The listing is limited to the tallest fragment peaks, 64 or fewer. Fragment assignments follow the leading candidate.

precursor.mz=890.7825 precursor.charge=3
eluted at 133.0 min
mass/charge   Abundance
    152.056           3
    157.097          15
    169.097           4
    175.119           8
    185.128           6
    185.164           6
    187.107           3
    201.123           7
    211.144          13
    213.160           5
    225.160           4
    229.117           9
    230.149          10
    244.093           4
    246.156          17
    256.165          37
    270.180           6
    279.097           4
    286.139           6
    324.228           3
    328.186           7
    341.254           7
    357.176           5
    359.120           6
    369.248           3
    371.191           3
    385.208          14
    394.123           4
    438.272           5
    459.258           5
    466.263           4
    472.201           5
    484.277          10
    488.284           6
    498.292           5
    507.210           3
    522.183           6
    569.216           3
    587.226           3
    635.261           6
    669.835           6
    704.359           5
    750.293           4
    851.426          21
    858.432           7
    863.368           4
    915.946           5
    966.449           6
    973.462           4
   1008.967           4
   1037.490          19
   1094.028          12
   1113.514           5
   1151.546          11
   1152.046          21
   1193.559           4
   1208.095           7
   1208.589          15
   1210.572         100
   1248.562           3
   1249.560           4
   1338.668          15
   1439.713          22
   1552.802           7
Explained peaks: y1 (175.119), y2 (246.156), y4 (488.284), y6 (704.359), y7 (851.426), y8 (966.449), y9 (1113.514), y10 (1210.572), y11 (1338.668), y11++ (669.835), y12 (1439.713), y13 (1552.802), y14++ (858.432), y15++ (915.946), y16++ (973.462), y17++ (1008.967), y18++ (1037.490), y19++ (1094.028), y20++ (1151.546), y21++ (1208.095), b2 (157.097), b3 (256.165), b4 (369.248), b5 (484.277), y10-NH3 (1193.559), b5-H2O (466.263), a4 (341.254), internal VL-CO (185.164), internal LD-CO (201.123), internal VL (213.160), internal LD (229.117), internal TK (230.149), internal GAD (244.093), internal GVL (270.180), internal DY (279.097), internal DLG (286.139), internal VLD (328.186), internal DLGA (357.176), internal GADD (359.120), internal GVLD (385.208), internal DDY (394.123), internal DDYL (507.210), y20++ M+1 (1152.046), y21++ M+1 (1208.589)
Rank 1: VGVLDLGADDYLTKPFDFSELEAR (99%)
Modifications: none | Chemical formula: C121H184N28O40 | Explained intensity: 84% | Backbone bonds with an ion: 20 of 23 | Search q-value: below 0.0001 | Source protein: DNA-binding response regulator (SPO0187, Q5LWY3) | Location: 88-111 | Precursor neutral mass: 2669.326 Da | Residues the ladder does not order: V1-G2, S19-E20, L21-E22

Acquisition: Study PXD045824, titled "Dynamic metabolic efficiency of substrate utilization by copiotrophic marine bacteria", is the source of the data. The study's record names Alteromonas macleodii and Ruegeria pomeroyi DSS-3. Sample conditions: strain: DSS-3; material: cells; medium: glucose + acetate. Proteolytic enzyme: trypsin. The peptides were measured on Orbitrap Fusion.